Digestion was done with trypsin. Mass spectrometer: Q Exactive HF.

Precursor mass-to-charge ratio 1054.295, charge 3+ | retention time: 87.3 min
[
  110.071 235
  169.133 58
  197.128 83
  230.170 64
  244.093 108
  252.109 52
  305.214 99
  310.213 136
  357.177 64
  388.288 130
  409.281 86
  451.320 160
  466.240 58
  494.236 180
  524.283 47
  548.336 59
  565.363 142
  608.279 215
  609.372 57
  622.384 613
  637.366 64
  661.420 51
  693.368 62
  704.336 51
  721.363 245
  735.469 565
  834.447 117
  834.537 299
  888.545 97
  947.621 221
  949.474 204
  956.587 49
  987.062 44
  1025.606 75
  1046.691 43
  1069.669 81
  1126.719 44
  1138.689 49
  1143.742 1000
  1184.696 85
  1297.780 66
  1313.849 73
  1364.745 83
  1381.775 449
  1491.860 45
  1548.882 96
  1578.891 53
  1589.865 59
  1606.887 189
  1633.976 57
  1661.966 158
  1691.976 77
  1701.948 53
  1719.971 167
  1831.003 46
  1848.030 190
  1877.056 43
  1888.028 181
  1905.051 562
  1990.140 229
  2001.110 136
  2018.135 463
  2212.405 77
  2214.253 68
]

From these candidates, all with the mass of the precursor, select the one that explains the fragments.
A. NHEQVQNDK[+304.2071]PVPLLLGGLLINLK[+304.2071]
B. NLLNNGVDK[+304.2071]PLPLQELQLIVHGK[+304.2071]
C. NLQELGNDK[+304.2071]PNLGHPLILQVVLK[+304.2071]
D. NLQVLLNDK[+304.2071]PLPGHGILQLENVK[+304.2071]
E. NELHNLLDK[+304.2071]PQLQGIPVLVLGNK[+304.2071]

NELHNLLDK[+304.2071]PQLQGIPVLVLGNK[+304.2071], listed as E. Totals of matched b and y ions: 3 for A, 1 for B, 1 for C, 2 for D and 24 for E.

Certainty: secure
Assigned peaks: {"110.071": "H immonium", "169.133": "int(PV-CO)", "197.128": "int(PV)", "244.093": "b2", "252.109": "int(HN)", "305.214": "tag ion", "310.213": "int(IPV)", "357.177": "b3", "409.281": "int(PVLV)", "451.320": "y1", "466.240": "a4", "494.236": "b4", "524.283": "int(PQLQG)", "548.336": "y2-NH3", "565.363": "y2", "608.279": "b5", "622.384": "y3", "637.366": "int(PQLQGI)", "661.420": "int(LDK[+304.2071])", "693.368": "a6", "704.336": "b6-NH3", "721.363": "b6", "735.469": "y4", "834.447": "b7", "834.537": "y5", "947.621": "y6", "949.474": "b8", "1046.691": "y7", "1126.719": "y8-NH3", "1143.742": "y8", "1313.849": "y10", "1364.745": "b9-NH3", "1381.775": "b9", "1578.891": "a11", "1589.865": "b11-NH3", "1606.887": "b11", "1691.976": "a12", "1701.948": "b12-H2O", "1719.971": "b12", "1831.003": "b13-NH3", "1848.030": "b13", "1877.056": "a14", "1888.028": "b14-NH3", "1905.051": "b14", "1990.140": "a15", "2001.110": "b15-NH3", "2018.135": "b15", "2212.405": "y15", "2214.253": "b17"}